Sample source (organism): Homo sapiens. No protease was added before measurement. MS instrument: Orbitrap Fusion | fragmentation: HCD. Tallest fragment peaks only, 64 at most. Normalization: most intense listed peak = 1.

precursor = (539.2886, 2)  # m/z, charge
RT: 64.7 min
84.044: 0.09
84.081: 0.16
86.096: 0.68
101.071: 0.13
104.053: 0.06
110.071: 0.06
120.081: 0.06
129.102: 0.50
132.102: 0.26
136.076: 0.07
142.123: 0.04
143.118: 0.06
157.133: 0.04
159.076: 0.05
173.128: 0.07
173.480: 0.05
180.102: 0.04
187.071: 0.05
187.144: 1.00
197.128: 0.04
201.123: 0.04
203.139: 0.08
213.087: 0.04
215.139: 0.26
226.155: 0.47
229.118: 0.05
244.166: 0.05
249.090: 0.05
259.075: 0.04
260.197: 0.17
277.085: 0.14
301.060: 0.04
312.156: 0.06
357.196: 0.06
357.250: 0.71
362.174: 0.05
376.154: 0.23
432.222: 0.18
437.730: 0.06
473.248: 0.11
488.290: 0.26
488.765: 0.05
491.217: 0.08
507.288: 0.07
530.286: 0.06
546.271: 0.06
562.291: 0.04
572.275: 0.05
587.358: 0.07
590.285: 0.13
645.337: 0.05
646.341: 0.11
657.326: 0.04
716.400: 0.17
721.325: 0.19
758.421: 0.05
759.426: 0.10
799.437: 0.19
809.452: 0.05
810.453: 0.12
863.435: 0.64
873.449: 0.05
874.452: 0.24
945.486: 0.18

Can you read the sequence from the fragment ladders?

In neutral form, the 2+ precursor at m/z 539.2886 has a mass of 1076.563 Da.

y ladder from the C-terminus, baseline water + proton = 19.018:
y1 132.102: +113.084 = L/I
y2 260.197: +128.095 = K
y3 357.250: +97.053 = P
y4 488.290: +131.040 = M
y5 587.358: +99.068 = V
y6 716.400: +129.042 = E
y7 863.435: +147.035 = M(+15.99)
From the final y ion to the full peptide (MH+): 214.13 = a gap consistent with L/I + T

The b series goes from the N-terminus, and its starting value is a proton (1.007):
b2 215.139: +214.132 = a gap consistent with L/I + T
b3 362.174: +147.035 = M(+15.99)
b4 491.217: +129.043 = E
b5 590.285: +99.068 = V
b6 721.325: +131.040 = M
Going from the last b ion to the whole peptide (MH+ minus water): 338.23 = an unresolved gap

So far the sequence reads (214.132 Da)M[Oxidation]EVMPKL, with masses in place of the unread parts. Read L as L or I.

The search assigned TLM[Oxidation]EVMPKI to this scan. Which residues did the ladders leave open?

- TL: calculated 214.132, observed 214.132
The whole peptide comes to 1076.561 Da, against 1076.563 measured.

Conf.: high, 99%
Ions assigned: immonium E-18 (84.04), immonium K-17 (84.08), immonium L/I (86.10), immonium M (104.05), y1 (132.10), a2 (187.14), b2-18 (197.13), int EV-28 (201.12), b2 (215.14), int PK (226.16), int EV (229.12), int M[Oxidation]E-28 (249.09), int M[Oxidation]E-18 (259.08), y2 (260.20), int M[Oxidation]E (277.09), int MPK (357.20), y3 (357.25), b3 (362.17), int M[Oxidation]EV (376.15), y7^2 (432.22), y4 (488.29), y8^2 (488.77), b4 (491.22), p-64^2 (507.29), p-18^2 (530.29), a5 (562.29), b5-18 (572.28), y5 (587.36), b5 (590.29), b6-64 (657.33), y6 (716.40), b6 (721.33), y7-64 (799.44), y7 (863.44)